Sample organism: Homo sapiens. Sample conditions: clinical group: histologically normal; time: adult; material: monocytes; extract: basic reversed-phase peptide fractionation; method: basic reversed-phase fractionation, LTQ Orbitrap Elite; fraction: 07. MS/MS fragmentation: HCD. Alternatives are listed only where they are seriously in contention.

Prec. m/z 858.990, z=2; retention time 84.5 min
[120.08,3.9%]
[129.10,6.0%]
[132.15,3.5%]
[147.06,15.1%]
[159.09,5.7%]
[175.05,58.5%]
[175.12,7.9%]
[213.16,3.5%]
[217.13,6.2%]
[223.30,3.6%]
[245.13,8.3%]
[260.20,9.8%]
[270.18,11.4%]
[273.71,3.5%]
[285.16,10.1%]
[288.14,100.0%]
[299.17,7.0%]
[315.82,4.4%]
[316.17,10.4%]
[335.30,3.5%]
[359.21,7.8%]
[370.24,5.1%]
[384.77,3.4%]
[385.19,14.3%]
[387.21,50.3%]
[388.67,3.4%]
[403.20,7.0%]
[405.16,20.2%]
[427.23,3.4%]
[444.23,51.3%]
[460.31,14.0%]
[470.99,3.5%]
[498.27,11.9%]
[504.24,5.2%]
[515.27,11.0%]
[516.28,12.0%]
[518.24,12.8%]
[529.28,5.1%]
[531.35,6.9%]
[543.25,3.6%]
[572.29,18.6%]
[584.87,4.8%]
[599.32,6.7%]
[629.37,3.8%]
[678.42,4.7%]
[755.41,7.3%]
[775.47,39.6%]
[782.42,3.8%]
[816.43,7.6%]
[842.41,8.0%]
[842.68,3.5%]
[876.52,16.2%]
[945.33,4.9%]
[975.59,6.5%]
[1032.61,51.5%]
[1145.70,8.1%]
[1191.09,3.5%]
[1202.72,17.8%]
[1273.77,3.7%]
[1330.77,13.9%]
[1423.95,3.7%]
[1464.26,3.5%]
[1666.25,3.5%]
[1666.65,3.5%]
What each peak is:
* 288.14 = b2
* 175.05 = b1
* 1032.61 = y10
* 444.23 = b4
* 387.21 = b3
* 775.47 = y7
* 572.29 = b6
* 1202.72 = y12
* 876.52 = y8
* 147.06 = a1
* 460.31 = y4
* 1330.77 = y14
* 516.28 = int. PFASI
* 270.18 = int. LVG
* 515.27 = b5
* 316.17 = int. PFA
* 285.16 = int. VGAG
* 260.20 = y2
* 245.13 = int. PF
* 1145.70 = y11
* 359.21 = a3
* 403.20 = int. PFAS
* 299.17 = int. GAGI
* 531.35 = y5
* 975.59 = y9
* 217.13 = int. PF-CO
* 129.10 = y1-H2O
* 678.42 = y6
* 120.08 = imm F
* 629.37 = int. PFASIL
* 213.16 = int. LV
Proposed sequence: [Carbamyl]-MLVGAGIGVTPFASILK (confidence 99%)
Molecular formula: C79H133N19O21S
Bond coverage: 14 of 16
Measured neutral mass: 1715.965 Da